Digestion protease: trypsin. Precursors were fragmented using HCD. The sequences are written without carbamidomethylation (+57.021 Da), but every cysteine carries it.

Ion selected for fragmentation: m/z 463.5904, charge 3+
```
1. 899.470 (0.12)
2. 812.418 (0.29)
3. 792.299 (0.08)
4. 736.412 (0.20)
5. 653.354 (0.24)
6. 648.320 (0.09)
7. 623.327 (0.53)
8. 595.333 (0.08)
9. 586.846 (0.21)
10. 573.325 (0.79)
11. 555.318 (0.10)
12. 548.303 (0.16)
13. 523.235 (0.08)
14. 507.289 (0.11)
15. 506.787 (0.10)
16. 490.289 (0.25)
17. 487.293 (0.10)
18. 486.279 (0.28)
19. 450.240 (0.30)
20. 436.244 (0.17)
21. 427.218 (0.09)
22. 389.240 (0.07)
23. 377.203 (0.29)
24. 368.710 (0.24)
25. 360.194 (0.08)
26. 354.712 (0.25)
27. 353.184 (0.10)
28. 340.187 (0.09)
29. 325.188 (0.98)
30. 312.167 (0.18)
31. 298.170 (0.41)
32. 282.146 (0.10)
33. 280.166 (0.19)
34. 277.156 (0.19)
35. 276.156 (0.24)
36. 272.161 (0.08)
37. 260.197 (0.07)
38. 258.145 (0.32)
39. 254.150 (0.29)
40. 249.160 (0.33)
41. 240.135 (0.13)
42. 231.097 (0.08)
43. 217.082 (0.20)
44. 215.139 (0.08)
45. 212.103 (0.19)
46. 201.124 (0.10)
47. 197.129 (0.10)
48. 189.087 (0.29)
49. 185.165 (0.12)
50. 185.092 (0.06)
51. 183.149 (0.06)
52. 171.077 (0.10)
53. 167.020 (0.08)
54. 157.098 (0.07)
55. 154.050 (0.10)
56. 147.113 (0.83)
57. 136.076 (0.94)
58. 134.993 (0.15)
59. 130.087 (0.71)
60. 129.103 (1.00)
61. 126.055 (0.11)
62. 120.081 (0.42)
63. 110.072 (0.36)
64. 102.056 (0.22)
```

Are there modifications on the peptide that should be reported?
Modifications to report: none.

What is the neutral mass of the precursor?
In daltons, 1387.749, from (m/z − 1.00728) × 3.

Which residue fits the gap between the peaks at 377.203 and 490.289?
Here the gap is 113.086, a match for leucine or isoleucine (L/I) with its residue mass of 113.084.

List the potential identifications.
SELRHLYLTEK (99%)

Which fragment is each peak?
102.056  immonium E
110.072  immonium H
129.103  y1-H2O
130.087  y1-NH3
136.076  immonium Y
147.113  y1
189.087  a2
197.129  int(LT-H2O)
215.139  int(LT)
217.082  b2
231.097  int(TE)
249.160  int(LY-CO)
258.145  y2-H2O
276.156  y2
277.156  int(LY)
312.167  b5++
360.194  b6-NH3++
368.710  b6++
377.203  y3
450.240  b7++
490.289  y4
506.787  b8++
507.289  b8++ iso1
548.303  b9-H2O++
586.846  y9++
595.333  a5
623.327  b5
653.354  y5
736.412  b6
899.470  b7